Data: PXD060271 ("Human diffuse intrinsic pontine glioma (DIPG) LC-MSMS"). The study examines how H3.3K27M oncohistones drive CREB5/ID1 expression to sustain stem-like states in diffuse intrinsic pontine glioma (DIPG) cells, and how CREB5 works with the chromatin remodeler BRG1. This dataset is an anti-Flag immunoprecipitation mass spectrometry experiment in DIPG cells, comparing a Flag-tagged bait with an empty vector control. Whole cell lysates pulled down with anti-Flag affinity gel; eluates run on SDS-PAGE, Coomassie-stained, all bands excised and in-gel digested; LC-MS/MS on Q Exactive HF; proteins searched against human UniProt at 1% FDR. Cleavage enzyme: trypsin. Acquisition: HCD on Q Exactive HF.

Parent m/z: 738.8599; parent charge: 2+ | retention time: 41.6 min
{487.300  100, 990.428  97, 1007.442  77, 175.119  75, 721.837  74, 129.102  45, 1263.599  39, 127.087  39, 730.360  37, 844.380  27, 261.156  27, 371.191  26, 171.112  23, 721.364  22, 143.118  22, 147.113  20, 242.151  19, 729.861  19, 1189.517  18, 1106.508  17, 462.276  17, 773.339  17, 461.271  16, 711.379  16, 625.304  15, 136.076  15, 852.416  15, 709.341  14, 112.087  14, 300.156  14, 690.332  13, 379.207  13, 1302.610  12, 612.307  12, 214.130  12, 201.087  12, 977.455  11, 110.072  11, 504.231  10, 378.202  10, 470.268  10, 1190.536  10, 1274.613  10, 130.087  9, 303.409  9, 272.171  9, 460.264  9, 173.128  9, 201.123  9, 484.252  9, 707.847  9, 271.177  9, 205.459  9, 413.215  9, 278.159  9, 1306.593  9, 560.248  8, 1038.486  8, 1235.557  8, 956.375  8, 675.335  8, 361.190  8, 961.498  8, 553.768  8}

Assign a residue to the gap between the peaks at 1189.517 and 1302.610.
That is a gap of 113.093, so it matches leucine or isoleucine (L/I) (residue mass 113.084).

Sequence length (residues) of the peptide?
The peptide has 12 residues.

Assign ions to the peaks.
175.12 is y_1 +R, 487.30 is y_4 +QAI, 852.42 is y_7 +SYD, 1038.49 is y_9 +GE, 1263.60 is y_11 +PQ, 214.13 is b_1 +(+57.02)-R, 625.30 is b_5, 990.43 is b_8 +SYD, 1189.52 is b_10 +QA, 1302.61 is b_11 +I, 271.18 is y_2-NH3, 470.27 is y_4-NH3, 1274.61 is a_11, 729.86 is precursor-H2O^2+, 112.09 is imm R-NH3, 136.08 is imm Y

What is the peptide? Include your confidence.
(+57.02)-RPQGESYDQAIR
P(correct): 85%